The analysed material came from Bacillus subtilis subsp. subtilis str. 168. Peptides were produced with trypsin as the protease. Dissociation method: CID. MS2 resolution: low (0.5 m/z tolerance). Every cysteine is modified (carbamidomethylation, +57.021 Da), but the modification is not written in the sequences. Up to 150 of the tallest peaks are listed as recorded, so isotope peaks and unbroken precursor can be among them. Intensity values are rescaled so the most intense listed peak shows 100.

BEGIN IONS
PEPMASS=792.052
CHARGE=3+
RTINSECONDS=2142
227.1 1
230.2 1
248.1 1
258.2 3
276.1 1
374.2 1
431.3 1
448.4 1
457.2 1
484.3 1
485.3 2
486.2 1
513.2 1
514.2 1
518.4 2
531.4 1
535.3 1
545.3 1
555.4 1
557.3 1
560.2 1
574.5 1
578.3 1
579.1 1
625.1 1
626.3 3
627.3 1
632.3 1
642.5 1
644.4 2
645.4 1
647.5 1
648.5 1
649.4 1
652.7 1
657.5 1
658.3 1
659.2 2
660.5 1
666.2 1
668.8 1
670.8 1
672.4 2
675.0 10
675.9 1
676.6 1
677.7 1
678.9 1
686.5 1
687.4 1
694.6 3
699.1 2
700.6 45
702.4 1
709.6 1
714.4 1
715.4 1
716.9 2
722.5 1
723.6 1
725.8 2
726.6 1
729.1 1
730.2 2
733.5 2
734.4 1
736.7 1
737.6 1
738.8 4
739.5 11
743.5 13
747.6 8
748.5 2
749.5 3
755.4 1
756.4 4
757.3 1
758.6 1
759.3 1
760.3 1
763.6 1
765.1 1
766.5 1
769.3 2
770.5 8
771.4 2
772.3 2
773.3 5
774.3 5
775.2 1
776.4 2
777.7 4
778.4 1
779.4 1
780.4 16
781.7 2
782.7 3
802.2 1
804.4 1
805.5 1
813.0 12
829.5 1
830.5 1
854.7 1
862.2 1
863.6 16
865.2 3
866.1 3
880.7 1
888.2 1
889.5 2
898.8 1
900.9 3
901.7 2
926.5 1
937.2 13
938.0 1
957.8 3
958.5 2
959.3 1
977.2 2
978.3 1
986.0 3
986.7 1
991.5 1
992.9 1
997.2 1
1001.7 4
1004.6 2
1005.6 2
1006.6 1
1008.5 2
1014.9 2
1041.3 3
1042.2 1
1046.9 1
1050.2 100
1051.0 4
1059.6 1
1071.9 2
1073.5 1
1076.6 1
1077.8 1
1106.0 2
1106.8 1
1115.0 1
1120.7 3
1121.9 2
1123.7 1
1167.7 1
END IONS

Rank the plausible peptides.
QFPEFTFEPSETRRQFAEK
Confidence in the match: very strong

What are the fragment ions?
b4-NH3+ (485.3), y10++ (626.3), y11++ (675.0), y17+++ or b17+++ (700.6), y12++ (739.5), b18+++ or y18-H2O+++ (743.5), y18+++ (749.5), y13++ (813.0), y14++ (863.6), y15++ (937.2), y16++ (1001.7), b8-H2O+ (1008.5), y17++ or b17++ (1050.2)

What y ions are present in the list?
y10, y11, y12, y13, y14, y15, y16 and y18.

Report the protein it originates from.
Sulfate adenylyltransferase (sat, O34764), residues 158 to 176.